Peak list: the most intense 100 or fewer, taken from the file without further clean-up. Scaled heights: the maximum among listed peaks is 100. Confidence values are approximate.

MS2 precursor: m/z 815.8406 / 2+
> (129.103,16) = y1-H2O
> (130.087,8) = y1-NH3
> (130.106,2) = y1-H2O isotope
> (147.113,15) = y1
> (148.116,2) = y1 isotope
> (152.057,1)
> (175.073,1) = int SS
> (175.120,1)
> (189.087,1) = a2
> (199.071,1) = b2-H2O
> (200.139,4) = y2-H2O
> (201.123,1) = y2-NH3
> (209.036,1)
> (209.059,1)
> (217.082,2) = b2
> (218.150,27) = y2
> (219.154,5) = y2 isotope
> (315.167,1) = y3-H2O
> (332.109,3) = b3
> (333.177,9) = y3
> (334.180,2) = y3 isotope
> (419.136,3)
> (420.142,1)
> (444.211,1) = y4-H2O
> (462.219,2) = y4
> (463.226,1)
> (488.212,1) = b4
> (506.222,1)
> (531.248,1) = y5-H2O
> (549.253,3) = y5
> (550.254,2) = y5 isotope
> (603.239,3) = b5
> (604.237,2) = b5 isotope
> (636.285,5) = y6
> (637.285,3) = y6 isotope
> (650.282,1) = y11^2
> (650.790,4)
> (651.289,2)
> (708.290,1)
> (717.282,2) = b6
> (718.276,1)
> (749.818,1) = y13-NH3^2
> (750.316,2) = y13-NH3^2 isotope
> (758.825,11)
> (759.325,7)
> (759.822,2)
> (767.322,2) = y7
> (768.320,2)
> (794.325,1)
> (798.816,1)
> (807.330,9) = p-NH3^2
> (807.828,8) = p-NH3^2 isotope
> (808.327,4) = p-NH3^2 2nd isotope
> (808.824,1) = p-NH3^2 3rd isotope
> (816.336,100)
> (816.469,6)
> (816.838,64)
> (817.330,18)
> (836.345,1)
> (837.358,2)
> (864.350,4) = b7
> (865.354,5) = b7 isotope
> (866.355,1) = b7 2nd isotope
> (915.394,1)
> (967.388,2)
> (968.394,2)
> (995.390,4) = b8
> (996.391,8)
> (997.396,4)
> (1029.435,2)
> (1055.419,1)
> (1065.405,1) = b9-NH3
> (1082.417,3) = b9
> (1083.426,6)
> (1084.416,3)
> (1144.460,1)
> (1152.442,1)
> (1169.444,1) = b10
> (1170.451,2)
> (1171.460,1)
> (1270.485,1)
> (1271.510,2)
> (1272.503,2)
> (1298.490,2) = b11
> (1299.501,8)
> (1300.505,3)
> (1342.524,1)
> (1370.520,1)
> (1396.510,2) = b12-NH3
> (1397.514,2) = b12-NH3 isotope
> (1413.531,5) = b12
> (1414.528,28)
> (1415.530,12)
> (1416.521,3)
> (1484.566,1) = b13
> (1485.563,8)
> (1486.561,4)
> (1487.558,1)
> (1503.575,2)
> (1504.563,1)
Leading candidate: DTDRDNFMSSEDAK
ID confidence: confident
Mods: none | Formula: C64H99N19O29S | Theoretical neutral mass: 1629.6577 Da | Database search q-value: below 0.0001 | Neutral mass: 1629.667 Da

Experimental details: The analysed material came from Burkholderia sp. H5.7(2011). Recorded for this sample: strain: SRS-46; genome: SAMN08567954; material: cells; treatment: uranyl nitrate; dose: 1000 µM uranium; time: 1 day; medium: 4 M medium with 0.04% yeast extract. The peptides come from proteins digested with trypsin. Measurements were performed with Q Exactive as the instrument.